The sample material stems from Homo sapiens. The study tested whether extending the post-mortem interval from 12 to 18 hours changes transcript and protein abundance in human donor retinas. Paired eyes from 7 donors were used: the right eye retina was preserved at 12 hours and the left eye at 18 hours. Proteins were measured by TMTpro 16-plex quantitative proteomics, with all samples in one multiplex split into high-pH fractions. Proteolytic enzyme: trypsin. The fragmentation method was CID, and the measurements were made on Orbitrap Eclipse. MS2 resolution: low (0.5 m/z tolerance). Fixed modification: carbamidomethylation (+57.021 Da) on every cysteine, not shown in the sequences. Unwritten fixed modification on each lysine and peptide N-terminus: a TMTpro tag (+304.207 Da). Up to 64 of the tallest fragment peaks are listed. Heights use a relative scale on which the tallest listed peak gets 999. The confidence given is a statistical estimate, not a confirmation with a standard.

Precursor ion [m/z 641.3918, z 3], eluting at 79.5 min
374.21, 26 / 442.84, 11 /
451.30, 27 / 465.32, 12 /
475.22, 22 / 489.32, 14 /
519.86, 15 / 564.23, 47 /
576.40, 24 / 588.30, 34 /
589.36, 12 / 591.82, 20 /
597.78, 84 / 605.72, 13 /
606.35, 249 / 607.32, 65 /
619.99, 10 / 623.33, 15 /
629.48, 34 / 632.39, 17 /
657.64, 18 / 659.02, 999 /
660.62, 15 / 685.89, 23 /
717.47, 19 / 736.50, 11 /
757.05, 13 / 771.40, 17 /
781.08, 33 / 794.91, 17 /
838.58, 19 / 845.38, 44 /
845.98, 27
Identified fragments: 606.35 (y5), 576.40 (y7++), 659.02 (b7++), 781.08 (b9++), 845.38 (b10++), 588.30 (y5-H2O), 589.36 (y5-H2O M+1), 607.32 (y5 M+1)
Proposed peptides: {"ALPGQLKPFETL": "secure, 99%"}
Modifications: only the fixed ones
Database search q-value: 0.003
Protein's organism: Homo sapiens
Neutral mass: 1921.154 Da
Cleavage: one end was not made by the enzyme
Stretches of unproven order: A1-Q5, L6-K7, P8-F9, T11-L12